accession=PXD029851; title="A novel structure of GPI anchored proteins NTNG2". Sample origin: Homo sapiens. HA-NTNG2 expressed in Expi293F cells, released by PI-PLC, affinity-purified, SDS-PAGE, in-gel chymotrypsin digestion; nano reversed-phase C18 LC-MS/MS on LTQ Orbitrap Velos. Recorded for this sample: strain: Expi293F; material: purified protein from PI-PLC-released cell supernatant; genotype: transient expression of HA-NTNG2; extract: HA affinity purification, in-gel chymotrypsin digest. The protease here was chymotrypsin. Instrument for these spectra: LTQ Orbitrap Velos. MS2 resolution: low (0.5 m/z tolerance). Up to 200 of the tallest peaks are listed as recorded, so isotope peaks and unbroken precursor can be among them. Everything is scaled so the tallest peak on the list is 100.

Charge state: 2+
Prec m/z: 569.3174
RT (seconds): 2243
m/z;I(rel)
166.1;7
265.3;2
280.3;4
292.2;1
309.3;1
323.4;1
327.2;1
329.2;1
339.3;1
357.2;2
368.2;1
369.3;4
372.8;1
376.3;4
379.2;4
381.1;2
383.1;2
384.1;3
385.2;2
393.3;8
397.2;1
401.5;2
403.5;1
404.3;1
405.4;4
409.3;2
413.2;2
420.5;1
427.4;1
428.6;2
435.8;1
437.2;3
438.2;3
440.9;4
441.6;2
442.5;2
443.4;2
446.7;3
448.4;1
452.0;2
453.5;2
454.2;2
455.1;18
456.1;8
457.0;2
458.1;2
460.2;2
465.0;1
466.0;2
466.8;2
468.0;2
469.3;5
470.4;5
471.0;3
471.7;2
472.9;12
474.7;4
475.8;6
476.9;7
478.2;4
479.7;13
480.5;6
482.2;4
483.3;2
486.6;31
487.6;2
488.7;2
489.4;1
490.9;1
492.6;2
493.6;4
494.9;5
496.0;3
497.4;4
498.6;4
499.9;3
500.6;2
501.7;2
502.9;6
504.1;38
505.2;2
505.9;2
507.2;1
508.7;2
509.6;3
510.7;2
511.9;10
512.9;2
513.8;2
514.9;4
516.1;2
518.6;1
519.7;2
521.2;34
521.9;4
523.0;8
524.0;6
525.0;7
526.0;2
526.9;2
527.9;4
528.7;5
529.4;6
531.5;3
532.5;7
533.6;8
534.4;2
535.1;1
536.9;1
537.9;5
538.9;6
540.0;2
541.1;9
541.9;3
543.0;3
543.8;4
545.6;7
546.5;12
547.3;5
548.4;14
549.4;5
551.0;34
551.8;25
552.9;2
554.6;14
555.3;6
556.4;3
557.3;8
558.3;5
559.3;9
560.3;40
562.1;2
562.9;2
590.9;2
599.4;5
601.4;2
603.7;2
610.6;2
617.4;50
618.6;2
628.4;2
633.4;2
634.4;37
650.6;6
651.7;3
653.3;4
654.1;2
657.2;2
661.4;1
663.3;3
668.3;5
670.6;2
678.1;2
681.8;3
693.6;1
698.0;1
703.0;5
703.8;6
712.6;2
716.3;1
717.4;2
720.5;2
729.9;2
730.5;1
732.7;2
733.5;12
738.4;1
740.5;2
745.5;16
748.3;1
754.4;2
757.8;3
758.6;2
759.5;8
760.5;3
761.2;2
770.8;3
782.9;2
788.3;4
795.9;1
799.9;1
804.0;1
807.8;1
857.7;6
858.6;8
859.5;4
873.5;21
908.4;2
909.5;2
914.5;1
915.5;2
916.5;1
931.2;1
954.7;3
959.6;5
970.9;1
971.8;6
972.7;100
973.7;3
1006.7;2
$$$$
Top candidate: SFGLVIQQVF
Certainty: high, 99%
Runners-up: none
Formula: C55H84N12O14
Share of listed intensity explained: 31%
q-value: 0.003
Neutral mass: 1136.620 Da
Order not shown by the fragments: S1-L4
Fragment ions:
b9: 972.7
b6: 617.4
p-H2O++: 560.3
y5: 634.4
y4: 521.2
b8: 873.5
b7: 745.5
y6: 733.5
y3: 393.3
y1: 166.1
y3-NH3: 376.3
b9 isotope: 973.7